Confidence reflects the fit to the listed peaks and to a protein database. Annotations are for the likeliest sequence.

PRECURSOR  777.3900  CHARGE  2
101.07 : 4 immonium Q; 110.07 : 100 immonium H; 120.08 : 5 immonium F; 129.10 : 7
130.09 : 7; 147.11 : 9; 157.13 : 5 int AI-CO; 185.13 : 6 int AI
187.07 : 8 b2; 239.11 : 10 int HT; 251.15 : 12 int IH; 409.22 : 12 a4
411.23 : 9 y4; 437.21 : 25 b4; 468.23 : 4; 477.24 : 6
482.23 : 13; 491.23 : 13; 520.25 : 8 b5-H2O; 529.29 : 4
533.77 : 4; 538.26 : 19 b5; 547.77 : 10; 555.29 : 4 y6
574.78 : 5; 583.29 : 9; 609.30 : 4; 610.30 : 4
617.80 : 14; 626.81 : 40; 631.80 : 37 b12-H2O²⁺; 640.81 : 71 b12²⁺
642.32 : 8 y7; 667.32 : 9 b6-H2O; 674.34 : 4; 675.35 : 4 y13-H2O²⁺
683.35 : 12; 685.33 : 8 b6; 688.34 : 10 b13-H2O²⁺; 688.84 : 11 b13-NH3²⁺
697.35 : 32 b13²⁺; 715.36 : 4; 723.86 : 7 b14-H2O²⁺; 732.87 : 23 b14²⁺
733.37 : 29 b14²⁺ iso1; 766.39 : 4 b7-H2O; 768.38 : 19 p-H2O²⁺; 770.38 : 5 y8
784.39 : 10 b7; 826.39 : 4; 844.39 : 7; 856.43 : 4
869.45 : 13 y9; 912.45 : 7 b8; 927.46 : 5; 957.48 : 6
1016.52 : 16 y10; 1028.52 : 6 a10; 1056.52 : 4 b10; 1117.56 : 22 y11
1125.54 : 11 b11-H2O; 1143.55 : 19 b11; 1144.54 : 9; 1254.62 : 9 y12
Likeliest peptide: N(deam)AIHTFVQSGSHLAA
ID confidence: very strong, 99%
Mods: deamidation on N1
Formula: C68H104N20O22
Calculated mass: 1552.7634 Da
Precursor error: +1.3 ppm
Protein: Catalase (CAT, P04040)
Residues: 507-521
Observed mass: 1552.765 Da

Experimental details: Sample: Homo sapiens. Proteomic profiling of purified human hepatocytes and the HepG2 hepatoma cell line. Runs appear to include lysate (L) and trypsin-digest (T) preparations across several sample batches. How were the ions fragmented? By HCD.